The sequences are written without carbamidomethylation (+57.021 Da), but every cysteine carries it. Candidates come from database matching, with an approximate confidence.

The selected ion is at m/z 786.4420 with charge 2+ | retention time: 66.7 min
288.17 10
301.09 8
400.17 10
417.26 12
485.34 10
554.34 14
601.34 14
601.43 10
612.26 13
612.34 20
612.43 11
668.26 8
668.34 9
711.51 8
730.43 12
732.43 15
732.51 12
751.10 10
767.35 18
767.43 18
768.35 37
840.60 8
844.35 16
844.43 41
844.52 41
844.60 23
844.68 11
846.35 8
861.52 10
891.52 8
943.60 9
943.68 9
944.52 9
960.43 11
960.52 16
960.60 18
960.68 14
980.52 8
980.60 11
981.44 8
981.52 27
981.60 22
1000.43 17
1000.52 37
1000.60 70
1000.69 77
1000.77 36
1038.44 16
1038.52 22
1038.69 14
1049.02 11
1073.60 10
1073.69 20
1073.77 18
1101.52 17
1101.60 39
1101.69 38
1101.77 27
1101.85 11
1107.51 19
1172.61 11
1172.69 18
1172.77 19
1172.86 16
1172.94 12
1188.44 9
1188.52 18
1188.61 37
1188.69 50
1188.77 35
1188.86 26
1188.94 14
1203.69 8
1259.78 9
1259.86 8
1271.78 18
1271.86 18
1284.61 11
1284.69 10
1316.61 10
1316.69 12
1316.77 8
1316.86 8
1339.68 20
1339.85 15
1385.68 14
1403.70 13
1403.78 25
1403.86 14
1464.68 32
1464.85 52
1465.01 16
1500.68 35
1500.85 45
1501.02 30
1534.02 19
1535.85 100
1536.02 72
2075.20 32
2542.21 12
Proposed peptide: YHVVIVEATTQAIK (prob. 65%)
Measured neutral mass: 1570.869 Da
Marked peaks:
732.43: y7
861.52: y8
960.60: y9
1073.69: y10
1172.77: y11
1271.86: y12
301.09: b2
400.17: b3
612.34: b5
711.51: b6
840.60: b7
844.43: y8-NH3
943.60: y9-NH3
1284.69: a12

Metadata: Organisms in this study: Mycoplasmoides genitalium G37 and Mycoplasma mycoides subsp. capri str. GM12. Digested with trypsin. What were the spectra measured on? LTQ Orbitrap Velos Pro. Fragment tolerance: 0.5 m/z.